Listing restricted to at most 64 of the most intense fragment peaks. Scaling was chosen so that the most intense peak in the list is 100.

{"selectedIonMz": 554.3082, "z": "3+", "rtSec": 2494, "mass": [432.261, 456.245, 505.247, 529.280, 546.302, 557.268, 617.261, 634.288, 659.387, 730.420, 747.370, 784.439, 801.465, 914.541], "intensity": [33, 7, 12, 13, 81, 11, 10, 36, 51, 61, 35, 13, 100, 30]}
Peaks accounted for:
y4	432.261
b5	505.247
y5-NH3	529.280
y5	546.302
b6-NH3	617.261
b6	634.288
y6	659.387
y7	730.420
b7	747.370
y8-NH3	784.439
y8	801.465
y9	914.541
Possible sequences:
#1 AYQAAEIIAAINGISR, probability 99%
Chemical formula: C73H121N21O23; Explained intensity: 96%; Backbone bonds with an ion: 8 of 15; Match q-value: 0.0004; Order not fixed by the main ion series: A1-A5, G13-R16

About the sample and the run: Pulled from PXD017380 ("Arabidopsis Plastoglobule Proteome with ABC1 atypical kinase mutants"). The biological material was derived from Arabidopsis thaliana. Protein cleavage by trypsin. The instrument used was Q Exactive.